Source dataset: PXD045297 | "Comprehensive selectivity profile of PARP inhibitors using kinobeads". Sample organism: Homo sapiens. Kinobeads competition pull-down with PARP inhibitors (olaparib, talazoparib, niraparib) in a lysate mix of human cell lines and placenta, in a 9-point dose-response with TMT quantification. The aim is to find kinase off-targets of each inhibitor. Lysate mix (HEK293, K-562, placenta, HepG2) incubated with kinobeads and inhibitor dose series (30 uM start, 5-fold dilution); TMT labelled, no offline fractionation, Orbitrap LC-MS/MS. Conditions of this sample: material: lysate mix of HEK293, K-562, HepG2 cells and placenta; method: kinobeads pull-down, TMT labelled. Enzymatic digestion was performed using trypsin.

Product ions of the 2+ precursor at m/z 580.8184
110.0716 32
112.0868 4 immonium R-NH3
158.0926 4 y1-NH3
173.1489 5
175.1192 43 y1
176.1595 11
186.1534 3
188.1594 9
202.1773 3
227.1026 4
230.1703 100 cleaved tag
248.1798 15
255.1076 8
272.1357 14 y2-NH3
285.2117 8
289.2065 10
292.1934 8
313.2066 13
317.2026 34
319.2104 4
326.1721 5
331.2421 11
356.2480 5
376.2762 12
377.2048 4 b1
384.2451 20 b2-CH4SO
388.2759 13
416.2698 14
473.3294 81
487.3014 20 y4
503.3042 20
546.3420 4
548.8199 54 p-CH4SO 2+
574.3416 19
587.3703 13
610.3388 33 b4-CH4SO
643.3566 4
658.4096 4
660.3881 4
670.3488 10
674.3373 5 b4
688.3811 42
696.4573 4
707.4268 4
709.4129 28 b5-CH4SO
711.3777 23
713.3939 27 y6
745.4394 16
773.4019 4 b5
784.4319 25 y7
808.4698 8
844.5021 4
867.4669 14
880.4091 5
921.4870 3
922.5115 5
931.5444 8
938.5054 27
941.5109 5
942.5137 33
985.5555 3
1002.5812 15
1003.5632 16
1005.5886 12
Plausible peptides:
  (tmt)-M(ox)APEVVNR: 75%
Neutral mass: 1159.622 Da